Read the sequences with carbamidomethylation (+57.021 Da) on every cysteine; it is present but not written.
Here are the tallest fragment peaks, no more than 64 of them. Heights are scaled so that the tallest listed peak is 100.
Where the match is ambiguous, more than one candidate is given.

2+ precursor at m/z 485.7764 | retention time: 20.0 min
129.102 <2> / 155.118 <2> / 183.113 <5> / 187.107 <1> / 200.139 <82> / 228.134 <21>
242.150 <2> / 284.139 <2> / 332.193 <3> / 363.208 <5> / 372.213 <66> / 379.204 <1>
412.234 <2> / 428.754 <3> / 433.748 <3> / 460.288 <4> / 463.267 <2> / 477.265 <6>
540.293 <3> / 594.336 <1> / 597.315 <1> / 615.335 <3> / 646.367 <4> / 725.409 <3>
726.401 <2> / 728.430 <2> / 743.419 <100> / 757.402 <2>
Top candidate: NIPWKQGK
Est. probability: 99%
Other candidates: -
Molecular formula: C45H71N13O11
Calculated monoisotopic mass: 969.5396 Da
Mass error: -1.4 ppm
Intensity explained: 90%
Bond coverage: 5 of 7
Precursor neutral mass: 969.538 Da
Labelled peaks: {"743.419": "y6", "200.139": "a2", "372.213": "y6++", "228.134": "b2", "477.265": "prec-NH3++", "460.288": "y4", "646.367": "y5", "540.293": "PWKQ internal", "332.193": "y3", "428.754": "y7++", "284.139": "PW internal", "412.234": "PWK internal", "129.102": "y1-H2O", "597.315": "PWKQG internal", "187.107": "y2-NH3"}

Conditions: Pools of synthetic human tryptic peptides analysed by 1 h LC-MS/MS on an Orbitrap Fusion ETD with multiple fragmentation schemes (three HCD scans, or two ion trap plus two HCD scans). Sample details: run type: standard. Fragment ions were generated by HCD. No biological sample was used; the peptides were synthesised.